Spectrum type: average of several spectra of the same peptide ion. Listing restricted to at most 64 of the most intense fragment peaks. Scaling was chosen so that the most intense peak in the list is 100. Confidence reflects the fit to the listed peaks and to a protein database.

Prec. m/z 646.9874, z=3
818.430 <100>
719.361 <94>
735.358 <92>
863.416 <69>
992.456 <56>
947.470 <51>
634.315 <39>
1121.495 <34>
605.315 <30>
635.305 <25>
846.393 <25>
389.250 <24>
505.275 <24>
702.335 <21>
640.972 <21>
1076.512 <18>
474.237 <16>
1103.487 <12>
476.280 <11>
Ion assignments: 505.28 [y4]; 634.32 [y5]; 735.36 [y6]; 863.42 [y7]; 992.46 [y8]; 1121.50 [y9]; 389.25 [b3]; 476.28 [b4]; 605.32 [b5]; 719.36 [b6]; 818.43 [b7]; 947.47 [b8]; 474.24 [b8++]; 1076.51 [b9]; 846.39 [y7-NH3]; 1103.49 [y9-H2O]; 702.34 [b6-NH3]; 640.97 [parent-H2O+++]
Ranked matches:
  KFISENVEEQTEQVMK | 0.99
Monoisotopic mass: 1937.9404 Da
Intensity explained: 97%
Bond coverage: 10 of 15
Order not shown by the fragments: K1-I3, Q13-K16

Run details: Origin (species): Zea mays. Fragmentation was carried out by CID.